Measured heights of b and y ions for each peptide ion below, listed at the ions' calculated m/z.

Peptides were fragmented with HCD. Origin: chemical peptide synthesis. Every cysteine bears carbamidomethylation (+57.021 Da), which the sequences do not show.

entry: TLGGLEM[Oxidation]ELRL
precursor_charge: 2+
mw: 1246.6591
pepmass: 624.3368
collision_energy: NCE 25
ms2:
  - [1033.53, 100, "y9"]
  - [215.14, 35, "b2"]
  - [517.27, 28, "y9++"]
  - [806.41, 23, "y6"]
  - [558.79, 12, "b10++"]
  - [573.81, 12, "y10++"]
  - [288.20, 11, "y2"]
  - [976.51, 11, "y8"]
  - [677.37, 10, "y5"]
  - [272.16, 6, "b3"]
  - [919.49, 6, "y7"]
  - [329.18, 6, "b4"]
  - [442.27, 6, "b5"]
  - [530.33, 4, "y4"]
  - [401.29, 4, "y3"]
  - [403.71, 3, "y6++"]
  - [571.31, 2, "b6"]
  - [960.47, 2, "b9"]
  - [460.25, 2, "y7++"]
  - [488.76, 2, "y8++"]
  - [132.10, 1, "y1"]
  - [718.34, 1, "b7"]
  - [847.39, 1, "b8"]
  - [1146.62, 1, "y10"]

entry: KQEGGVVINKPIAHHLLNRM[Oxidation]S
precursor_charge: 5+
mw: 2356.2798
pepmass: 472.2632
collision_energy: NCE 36
ms2:
  - [652.85, 100, "y11++"]
  - [500.25, 86, "b5"]
  - [599.31, 62, "b6"]
  - [443.73, 28, "y7++"]
  - [553.98, 24, "y14+++"]
  - [636.31, 21, "y5"]
  - [516.28, 21, "y13+++"]
  - [587.00, 20, "y15+++"]
  - [773.92, 20, "y13++"]
  - [749.40, 17, "y6"]
  - [716.90, 15, "y12++"]
  - [512.26, 12, "y8++"]
  - [547.78, 12, "y9++"]
  - [523.23, 11, "y4"]
  - [443.22, 9, "b4"]
  - [106.05, 9, "y1"]
  - [886.46, 9, "y7"]
  - [257.16, 8, "b2"]
  - [478.27, 7, "y12+++"]
  - [386.20, 7, "b3"]
  - [527.31, 7, "b10++"]
  - [604.32, 6, "y10++"]
  - [698.38, 5, "b7"]
  - [435.57, 4, "y11+++"]
  - [1023.52, 2, "y8"]
  - [830.46, 2, "y14++"]
  - [409.19, 2, "y3"]
  - [1094.55, 2, "y9"]
  - [253.09, 2, "y2"]
  - [205.10, 1, "y3++"]
  - [250.63, 1, "b5++"]
  - [300.16, 1, "b6++"]

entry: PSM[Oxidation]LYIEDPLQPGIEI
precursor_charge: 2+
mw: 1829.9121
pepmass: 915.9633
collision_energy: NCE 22
ms2:
  - [528.30, 100, "y5"]
  - [1303.62, 57, "b11"]
  - [965.43, 17, "b8"]
  - [850.40, 15, "b7"]
  - [866.50, 11, "y8"]
  - [721.36, 8, "b6"]
  - [981.53, 7, "y9"]
  - [656.36, 6, "y6"]
  - [1175.57, 6, "b10"]
  - [608.27, 5, "b5"]
  - [261.14, 5, "y2"]
  - [1570.78, 4, "b14"]
  - [1110.57, 3, "y10"]
  - [445.21, 2, "b4"]
  - [1223.65, 2, "y11"]